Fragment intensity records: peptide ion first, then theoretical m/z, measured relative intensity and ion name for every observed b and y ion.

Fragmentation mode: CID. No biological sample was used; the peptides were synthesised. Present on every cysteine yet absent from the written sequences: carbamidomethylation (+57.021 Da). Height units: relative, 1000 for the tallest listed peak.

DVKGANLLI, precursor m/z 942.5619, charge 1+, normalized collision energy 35
(343.198, 16) [b3] / (358.270, 18) [y3] / (400.219, 27) [b4] / (471.256, 100) [b5] / (472.313, 34) [y4] / (543.350, 18) [y5] / (585.299, 76) [b6] / (600.372, 38) [y6] / (698.383, 438) [b7] / (728.466, 361) [y7]
(811.467, 1000) [b8] / (827.535, 602) [y8]

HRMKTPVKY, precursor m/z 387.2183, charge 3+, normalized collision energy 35
(182.081, 247) [y1] / (205.126, 2) [y3²⁺] / (253.652, 138) [y4²⁺] / (277.155, 239) [b4²⁺] / (294.167, 22) [b2] / (304.176, 91) [y5²⁺] / (310.176, 354) [y2] / (327.679, 156) [b5²⁺] / (368.224, 28) [y6²⁺] / (376.205, 160) [b6²⁺]
(409.245, 30) [y3] / (425.739, 243) [b7²⁺] / (489.787, 1000) [b8²⁺] / (506.297, 228) [y4] / (511.794, 24) [y8²⁺] / (553.303, 201) [b4] / (607.345, 34) [y5] / (654.350, 24) [b5] / (735.440, 8) [y6] / (751.403, 1) [b6]
(850.472, 53) [b7]

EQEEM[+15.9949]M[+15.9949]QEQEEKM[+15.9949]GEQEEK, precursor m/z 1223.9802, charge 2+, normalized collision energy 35
(387.151, 180) [b3] / (405.198, 117) [y3] / (516.194, 172) [b4] / (533.257, 384) [y4] / (662.299, 147) [y5] / (663.229, 83) [b5] / (719.321, 1000) [y6] / (866.356, 765) [y7] / (938.323, 268) [b7] / (994.451, 728) [y8]
(1021.885, 74) [b16²⁺] / (1067.366, 477) [b8] / (1123.494, 763) [y9] / (1150.927, 792) [b18²⁺] / (1159.459, 44) [y18²⁺] / (1195.424, 353) [b9] / (1252.536, 326) [y10] / (1324.467, 95) [b10] / (1380.595, 634) [y11] / (1453.509, 60) [b11]
(1509.637, 92) [y12] / (1637.696, 49) [y13] / (1784.731, 36) [y14]

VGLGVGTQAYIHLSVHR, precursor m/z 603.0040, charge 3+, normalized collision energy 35
(175.119, 24) [y1] / (206.127, 3) [y3²⁺] / (270.181, 67) [b3] / (306.185, 13) [y5²⁺] / (312.178, 31) [y2] / (327.203, 136) [b4] / (411.246, 41) [y3] / (426.271, 207) [b5] / (431.256, 109) [y7²⁺] / (483.293, 64) [b6]
(498.278, 94) [y4] / (512.788, 112) [y8²⁺] / (548.307, 100) [y9²⁺] / (584.340, 368) [b7] / (611.362, 39) [y5] / (612.336, 105) [y10²⁺] / (655.367, 39) [b13²⁺] / (662.860, 201) [y11²⁺] / (691.370, 840) [y12²⁺] / (712.399, 149) [b8]
(740.905, 280) [y13²⁺] / (748.417, 88) [b15²⁺] / (748.421, 88) [y6] / (769.415, 1000) [y14²⁺] / (783.436, 146) [b9] / (825.957, 157) [y15²⁺] / (854.468, 250) [y16²⁺] / (861.505, 27) [y7] / (946.499, 29) [b10] / (1024.569, 3) [y8]
(1059.583, 15) [b11] / (1095.606, 4) [y9] / (1381.734, 5) [y12]

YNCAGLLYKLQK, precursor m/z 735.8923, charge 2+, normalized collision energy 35
(275.171, 88) [y2] / (278.114, 114) [b2] / (388.255, 217) [y3] / (438.144, 185) [b3] / (453.295, 7) [y7²⁺] / (509.181, 61) [b4] / (516.350, 315) [y4] / (517.324, 74) [y9²⁺] / (542.268, 14) [b9²⁺] / (566.203, 39) [b5]
(597.339, 675) [y10²⁺] / (598.810, 44) [b10²⁺] / (654.361, 394) [y11²⁺] / (679.287, 761) [b6] / (679.414, 761) [y5] / (792.371, 814) [b7] / (792.498, 814) [y6] / (905.582, 246) [y7] / (955.434, 98) [b8] / (962.603, 1000) [y8]
(1033.641, 583) [y9] / (1083.529, 76) [b9] / (1193.671, 340) [y10] / (1196.613, 270) [b10] / (1307.714, 50) [y11] / (1324.672, 326) [b11]

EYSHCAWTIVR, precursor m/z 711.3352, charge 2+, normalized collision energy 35
(274.187, 65) [y2] / (293.113, 37) [b2] / (339.121, 2) [b5²⁺] / (373.221, 47) [y6²⁺] / (380.145, 36) [b3] / (387.271, 95) [y3] / (453.237, 43) [y7²⁺] / (467.679, 15) [b7²⁺] / (488.319, 361) [y4] / (517.204, 79) [b4]
(518.203, 25) [b8²⁺] / (521.766, 405) [y8²⁺] / (565.282, 612) [y9²⁺] / (624.279, 21) [b10²⁺] / (646.814, 1000) [y10²⁺] / (674.398, 382) [y5] / (677.235, 274) [b5] / (745.436, 538) [y6] / (748.272, 123) [b6] / (905.466, 962) [y7]
(934.351, 133) [b7] / (1035.399, 73) [b8] / (1042.525, 151) [y8] / (1129.557, 145) [y9] / (1148.483, 28) [b9] / (1247.551, 236) [b10] / (1292.620, 7) [y10]

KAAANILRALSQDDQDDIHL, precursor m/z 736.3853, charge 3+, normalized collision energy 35
(249.140, 1) [y4²⁺] / (269.161, 111) [y2] / (271.176, 9) [b3] / (285.174, 8) [b6²⁺] / (342.214, 20) [b4] / (382.245, 148) [y3] / (419.767, 16) [b8²⁺] / (428.196, 5) [y7²⁺] / (455.285, 19) [b9²⁺] / (456.257, 9) [b5]
(497.272, 80) [y4] / (511.827, 47) [b10²⁺] / (549.739, 7) [y9²⁺] / (555.343, 36) [b11²⁺] / (569.341, 25) [b6] / (593.255, 10) [y10²⁺] / (612.299, 22) [y5] / (619.372, 49) [b12²⁺] / (649.797, 14) [y11²⁺] / (676.886, 156) [b13²⁺]
(682.425, 37) [b7] / (685.315, 13) [y12²⁺] / (740.357, 14) [y6] / (763.366, 31) [y13²⁺] / (798.429, 23) [b15²⁺] / (819.908, 97) [y14²⁺] / (838.526, 23) [b8] / (855.384, 90) [y7] / (855.942, 182) [b16²⁺] / (876.450, 58) [y15²⁺]
(909.563, 18) [b9] / (913.456, 1000) [b17²⁺] / (933.471, 108) [y16²⁺] / (968.990, 98) [y17²⁺] / (969.998, 687) [b18²⁺] / (970.411, 687) [y8] / (1004.508, 354) [y18²⁺] / (1022.647, 78) [b10] / (1038.527, 43) [b19²⁺] / (1040.027, 604) [y19²⁺]
(1098.470, 11) [y9] / (1109.679, 24) [b11] / (1185.502, 58) [y10] / (1237.738, 8) [b12] / (1298.586, 6) [y11] / (1352.765, 7) [b13] / (1369.623, 9) [y12] / (1467.791, 8) [b14] / (1525.724, 1) [y13] / (1595.850, 1) [b15]
(1638.808, 1) [y14] / (1710.877, 1) [b16]

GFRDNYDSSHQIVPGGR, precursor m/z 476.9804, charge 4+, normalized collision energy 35
(145.085, 1) [y3²⁺] / (175.119, 6) [y1] / (181.103, 1) [b3²⁺] / (193.611, 165) [y4²⁺] / (205.097, 2) [b2] / (232.140, 4) [y2] / (238.616, 1) [b4²⁺] / (243.145, 8) [y5²⁺] / (289.162, 42) [y3] / (295.638, 6) [b5²⁺]
(299.687, 1) [y6²⁺] / (317.510, 1) [y9³⁺] / (361.198, 6) [b3] / (363.716, 85) [y7²⁺] / (377.169, 107) [b6²⁺] / (384.863, 21) [y11³⁺] / (386.215, 1000) [y4] / (432.246, 6) [y8²⁺] / (434.683, 114) [b7²⁺] / (436.518, 111) [b11³⁺]
(439.218, 32) [y12³⁺] / (474.213, 1) [b12³⁺] / (485.283, 16) [y5] / (507.236, 507) [b13³⁺] / (515.574, 2) [y14³⁺] / (519.278, 113) [y10²⁺] / (521.715, 2) [b9²⁺] / (539.587, 6) [b14³⁺] / (558.594, 2) [b15³⁺] / (576.791, 143) [y11²⁺]
(577.601, 144) [b16³⁺] / (590.244, 18) [b10²⁺] / (590.268, 18) [b5] / (598.367, 10) [y6] / (616.631, 2) [y16³⁺] / (654.274, 151) [b11²⁺] / (710.816, 951) [b12²⁺] / (726.426, 10) [y7] / (753.331, 16) [b6] / (760.350, 259) [b13²⁺]
(772.858, 2) [y14²⁺] / (837.387, 1) [b15²⁺] / (850.909, 1) [y15²⁺] / (868.358, 2) [b7]

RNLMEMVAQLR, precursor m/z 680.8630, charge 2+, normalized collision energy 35
(271.151, 204) [b2] / (288.203, 73) [y2] / (359.207, 30) [y6²⁺] / (384.235, 56) [b3] / (388.183, 41) [b6²⁺] / (416.262, 112) [y3] / (423.729, 27) [y7²⁺] / (437.717, 153) [b7²⁺] / (473.236, 82) [b8²⁺] / (487.299, 219) [y4]
(489.249, 47) [y8²⁺] / (515.276, 194) [b4] / (537.265, 57) [b9²⁺] / (545.791, 176) [y9²⁺] / (586.367, 159) [y5] / (593.807, 69) [b10²⁺] / (602.812, 93) [y10²⁺] / (644.318, 807) [b5] / (717.408, 1000) [y6] / (775.359, 460) [b6]
(846.450, 511) [y7] / (874.427, 736) [b7] / (945.464, 608) [b8] / (977.491, 312) [y8] / (1073.523, 721) [b9] / (1090.575, 518) [y9] / (1186.607, 745) [b10] / (1204.618, 963) [y10]

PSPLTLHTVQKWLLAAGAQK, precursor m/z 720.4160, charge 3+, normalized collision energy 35
(202.119, 6) [y4²⁺] / (273.156, 15) [y6²⁺] / (275.171, 62) [y2] / (282.145, 32) [b3] / (346.208, 90) [y3] / (386.240, 29) [y8²⁺] / (395.229, 62) [b4] / (403.230, 258) [y4] / (424.237, 71) [b8²⁺] / (474.267, 326) [y5]
(479.279, 217) [y9²⁺] / (496.277, 75) [b5] / (543.327, 161) [y10²⁺] / (545.304, 502) [y6] / (601.848, 340) [b11²⁺] / (607.356, 256) [y11²⁺] / (609.361, 148) [b6] / (658.388, 1000) [y7] / (694.888, 362) [b12²⁺] / (707.414, 321) [y13²⁺]
(746.420, 146) [b7] / (751.430, 897) [b13²⁺] / (771.472, 519) [y8] / (775.944, 331) [y14²⁺] / (807.972, 600) [b14²⁺] / (832.486, 143) [y15²⁺] / (843.490, 319) [b15²⁺] / (847.467, 91) [b8] / (883.010, 503) [y16²⁺] / (907.520, 150) [b17²⁺]
(939.552, 141) [y17²⁺] / (946.536, 153) [b9] / (957.552, 569) [y9] / (1007.068, 177) [b19²⁺] / (1031.594, 228) [y19²⁺] / (1074.594, 131) [b10] / (1085.647, 79) [y10] / (1202.689, 45) [b11] / (1213.705, 75) [y11] / (1312.774, 16) [y12]
(1413.821, 8) [y13] / (1501.853, 4) [b13] / (1550.880, 11) [y14]

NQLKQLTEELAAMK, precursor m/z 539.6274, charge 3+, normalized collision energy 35
(175.099, 10) [y3²⁺] / (243.109, 157) [b2] / (267.159, 5) [y5²⁺] / (278.153, 48) [y2] / (306.677, 5) [b5²⁺] / (331.681, 17) [y6²⁺] / (349.190, 136) [y3] / (356.193, 85) [b3] / (363.219, 49) [b6²⁺] / (396.202, 81) [y7²⁺]
(413.743, 149) [b7²⁺] / (420.228, 147) [y4] / (446.726, 75) [y8²⁺] / (478.264, 103) [b8²⁺] / (484.288, 17) [b4] / (533.312, 542) [y5] / (542.785, 23) [b9²⁺] / (567.297, 30) [y10²⁺] / (599.327, 95) [b10²⁺] / (612.346, 55) [b5]
(631.345, 222) [y11²⁺] / (634.846, 68) [b11²⁺] / (662.354, 202) [y6] / (670.364, 103) [b12²⁺] / (687.887, 1000) [y12²⁺] / (725.430, 61) [b6] / (735.885, 45) [b13²⁺] / (751.916, 44) [y13²⁺] / (791.397, 261) [y7] / (826.478, 38) [b7]
(892.444, 101) [y8] / (955.521, 11) [b8] / (1005.529, 10) [y9] / (1084.563, 10) [b9] / (1133.587, 7) [y10] / (1197.647, 2) [b10] / (1339.722, 1) [b12]

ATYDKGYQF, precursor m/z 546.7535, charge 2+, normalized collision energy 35
(166.086, 224) [y1] / (173.092, 113) [b2] / (294.145, 140) [y2] / (336.155, 13) [b3] / (379.179, 7) [y6²⁺] / (400.185, 14) [b7²⁺] / (451.182, 67) [b4] / (457.208, 18) [y3] / (460.711, 323) [y7²⁺] / (464.214, 771) [b8²⁺]
(511.235, 83) [y8²⁺] / (514.230, 76) [y4] / (579.277, 79) [b5] / (636.299, 27) [b6] / (642.325, 51) [y5] / (757.352, 177) [y6] / (799.362, 345) [b7] / (920.415, 597) [y7] / (927.421, 1000) [b8] / (1021.463, 6) [y8]